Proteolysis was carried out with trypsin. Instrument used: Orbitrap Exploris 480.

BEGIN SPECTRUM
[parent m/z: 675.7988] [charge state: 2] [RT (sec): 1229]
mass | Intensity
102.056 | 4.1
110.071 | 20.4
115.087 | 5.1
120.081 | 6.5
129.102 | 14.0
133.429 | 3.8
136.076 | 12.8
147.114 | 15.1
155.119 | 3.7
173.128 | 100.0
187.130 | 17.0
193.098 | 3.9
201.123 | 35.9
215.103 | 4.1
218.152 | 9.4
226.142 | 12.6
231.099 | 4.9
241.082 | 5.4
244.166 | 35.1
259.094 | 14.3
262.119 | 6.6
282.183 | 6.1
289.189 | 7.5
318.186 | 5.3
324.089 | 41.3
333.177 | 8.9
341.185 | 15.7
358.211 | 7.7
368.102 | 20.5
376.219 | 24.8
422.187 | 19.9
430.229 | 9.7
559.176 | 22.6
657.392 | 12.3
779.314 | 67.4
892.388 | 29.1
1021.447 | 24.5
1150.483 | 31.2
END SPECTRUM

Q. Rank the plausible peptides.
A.
1. SIEEISDDEGEK, 99%

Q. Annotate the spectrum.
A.
ion	m/z
y1	147.114
y3	333.177
y7	779.314
y8	892.388
y9	1021.447
y10	1150.483
b2	201.123
y1-H2O	129.102
a2	173.128
internal EE-CO	231.099
internal EE-H2O	241.082
internal EE	259.094
imm. E	102.056

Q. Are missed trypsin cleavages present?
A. It has none.

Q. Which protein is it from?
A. Dynamin-2B (DRP2B, Q9LQ55), residues 631 to 642; it is shared, with other genes numbering 3.

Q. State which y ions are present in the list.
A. y1, y3, y7, y8, y9 and y10.